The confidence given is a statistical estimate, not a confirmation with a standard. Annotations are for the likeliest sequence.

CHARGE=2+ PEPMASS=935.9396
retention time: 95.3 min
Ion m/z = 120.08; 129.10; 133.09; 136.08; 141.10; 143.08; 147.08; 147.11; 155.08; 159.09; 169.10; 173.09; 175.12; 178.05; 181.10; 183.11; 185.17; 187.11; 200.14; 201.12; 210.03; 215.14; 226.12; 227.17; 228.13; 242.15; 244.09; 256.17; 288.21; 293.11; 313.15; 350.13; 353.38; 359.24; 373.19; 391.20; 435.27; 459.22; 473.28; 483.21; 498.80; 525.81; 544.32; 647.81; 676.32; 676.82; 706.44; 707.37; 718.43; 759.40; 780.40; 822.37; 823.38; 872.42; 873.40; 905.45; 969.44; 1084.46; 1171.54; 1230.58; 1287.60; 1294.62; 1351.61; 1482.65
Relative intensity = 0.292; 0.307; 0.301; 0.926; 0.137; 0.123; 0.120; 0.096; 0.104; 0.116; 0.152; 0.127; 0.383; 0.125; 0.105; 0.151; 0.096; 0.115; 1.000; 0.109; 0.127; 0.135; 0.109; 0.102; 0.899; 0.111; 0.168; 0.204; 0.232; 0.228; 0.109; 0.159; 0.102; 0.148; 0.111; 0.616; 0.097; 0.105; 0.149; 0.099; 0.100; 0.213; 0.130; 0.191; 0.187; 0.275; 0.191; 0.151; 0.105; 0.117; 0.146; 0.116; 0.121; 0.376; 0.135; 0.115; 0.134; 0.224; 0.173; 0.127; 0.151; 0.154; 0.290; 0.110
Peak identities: 175.12 [y(1) +R] | 288.21 [y(2) +I] | 359.24 [y(3) +A] | 473.28 [y(4) +N] | 544.32 [y(5) +A] | 707.37 [y(6) +Y] | 969.44 [y(8) +DM(+15.99)] | 1084.46 [y(9) +D] | 1294.62 [y(11) +PL] | 647.81 [y(11)^2] | 1351.61 [y(12) +G] | 676.32 [y(12)^2] | 822.37 [y(14)^2 +YE] | 228.13 [b(2) +NL] | 391.20 [b(3) +Y] | 905.45 [y(8)-CH4SO] | 373.19 [b(3)-H2O] | 200.14 [a(2)] | 155.08 [GP internal] | 293.11 [YE internal] | 350.13 [YEG internal] | 136.08 [Y immonium] | 676.82 [y(12)^2+i]
Shortlist:
- NLYEGPLDDM(+15.99)YANAIR (99%)
Modifications: oxidation on M10
Precursor error: +4.2 ppm
Cleavages seen: 12 of 15
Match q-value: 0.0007
Organism: Marchantia polymorpha
Cleavage: one end was not made by the enzyme

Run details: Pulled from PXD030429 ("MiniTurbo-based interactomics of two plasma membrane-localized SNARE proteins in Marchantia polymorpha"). The analysed material came from Marchantia polymorpha. Peptides were produced with trypsin as the protease. Spectra were acquired by HCD fragmentation; the instrument was Q Exactive.